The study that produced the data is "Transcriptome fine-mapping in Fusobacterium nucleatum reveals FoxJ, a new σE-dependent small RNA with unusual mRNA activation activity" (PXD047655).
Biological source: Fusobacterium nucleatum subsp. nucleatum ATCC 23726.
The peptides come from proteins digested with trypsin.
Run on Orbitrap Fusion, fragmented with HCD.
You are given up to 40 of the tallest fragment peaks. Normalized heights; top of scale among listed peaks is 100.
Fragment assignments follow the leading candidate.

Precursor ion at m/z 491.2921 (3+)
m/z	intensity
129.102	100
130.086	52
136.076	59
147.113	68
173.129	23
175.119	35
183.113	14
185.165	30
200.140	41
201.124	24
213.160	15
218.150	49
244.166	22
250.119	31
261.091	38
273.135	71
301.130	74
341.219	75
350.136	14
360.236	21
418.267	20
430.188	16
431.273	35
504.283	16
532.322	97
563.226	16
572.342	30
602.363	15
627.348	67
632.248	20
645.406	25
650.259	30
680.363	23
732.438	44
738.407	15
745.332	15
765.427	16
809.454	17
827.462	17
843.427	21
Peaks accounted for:
y1+: 175.119
y3+: 360.236
y4+: 431.273
y5+: 532.322
y6+: 645.406
y7+: 732.438
b2+: 200.140
b6+: 627.348
b8+: 827.462
b2-NH3+: 183.113
b8-H2O+: 809.454
Sequence: AKNLGE(+14.02)ISITAGKR (confidence 0.60); or AK(+14.02)NLGEISITAGKR (confidence 0.10)
Too few site-determining ions to place the modification firmly.